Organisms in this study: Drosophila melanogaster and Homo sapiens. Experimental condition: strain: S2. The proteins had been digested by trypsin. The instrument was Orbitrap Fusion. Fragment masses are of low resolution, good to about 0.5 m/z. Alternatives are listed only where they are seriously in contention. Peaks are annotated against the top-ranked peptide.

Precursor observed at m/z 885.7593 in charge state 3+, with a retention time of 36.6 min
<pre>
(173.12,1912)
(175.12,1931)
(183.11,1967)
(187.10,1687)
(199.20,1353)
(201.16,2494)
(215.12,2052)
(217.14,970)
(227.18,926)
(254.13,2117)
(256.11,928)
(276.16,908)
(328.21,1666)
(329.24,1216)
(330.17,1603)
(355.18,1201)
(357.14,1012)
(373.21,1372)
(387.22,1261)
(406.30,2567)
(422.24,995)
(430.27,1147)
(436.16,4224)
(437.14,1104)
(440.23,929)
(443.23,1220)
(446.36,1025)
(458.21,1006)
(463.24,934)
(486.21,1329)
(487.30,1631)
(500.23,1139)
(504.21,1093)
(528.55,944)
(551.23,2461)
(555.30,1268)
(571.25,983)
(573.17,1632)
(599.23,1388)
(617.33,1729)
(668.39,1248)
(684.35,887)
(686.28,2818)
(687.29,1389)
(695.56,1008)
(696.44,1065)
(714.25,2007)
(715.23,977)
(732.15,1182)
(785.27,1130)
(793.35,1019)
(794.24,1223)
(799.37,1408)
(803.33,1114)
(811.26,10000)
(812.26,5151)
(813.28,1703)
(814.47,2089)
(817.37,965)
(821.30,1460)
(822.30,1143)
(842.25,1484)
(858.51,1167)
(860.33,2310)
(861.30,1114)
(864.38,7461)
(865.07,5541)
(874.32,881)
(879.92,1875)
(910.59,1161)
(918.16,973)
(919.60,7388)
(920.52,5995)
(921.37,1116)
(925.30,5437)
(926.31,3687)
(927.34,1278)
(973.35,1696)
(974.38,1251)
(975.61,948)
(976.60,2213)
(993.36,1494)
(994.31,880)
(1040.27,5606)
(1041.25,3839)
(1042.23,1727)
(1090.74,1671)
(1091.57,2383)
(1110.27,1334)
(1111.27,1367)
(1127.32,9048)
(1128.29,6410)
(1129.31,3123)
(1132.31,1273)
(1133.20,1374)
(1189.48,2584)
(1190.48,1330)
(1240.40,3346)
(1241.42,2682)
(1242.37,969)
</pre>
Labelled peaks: 175.12 -> y1+, 436.16 -> y3+, 551.23 -> y4+, 714.25 -> y5+, 811.26 -> y6+, 925.30 -> y7+, 463.24 -> y7++, 1040.27 -> y8+, 1127.32 -> y9+, 1240.40 -> y10+, 373.21 -> b4+, 504.21 -> b5+, 617.33 -> b6+, 803.33 -> b8+, 860.33 -> b9+, 973.35 -> b10+, 1189.48 -> b12+, 794.24 -> y6-NH3+, 486.21 -> b5-H2O+, 599.23 -> b6-H2O+, 785.27 -> b8-H2O+, 276.16 -> y2+ or y4++, 437.14 -> y3+ M+1, 715.23 -> y5+ M+1, 812.26 -> y6+ M+1, 861.30 -> b9+ M+1, 926.31 -> y7+ M+1, 974.38 -> b10+ M+1, 1041.25 -> y8+ M+1, 1128.29 -> y9+ M+1, 1241.42 -> y10+ M+1
Candidate peptides: {"VTATMLDAGITDLIISDNPYDC(+57.02)TR": "99%"}
Mods: carbamidomethylation on C22 | Molecular formula: C112H183N29O41S2 | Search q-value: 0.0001 | Protein's organism: Drosophila melanogaster | Measured neutral mass: 2654.256 Da | Order taken from the database: V1-T4, D7-A8, T11-D12, C22-T23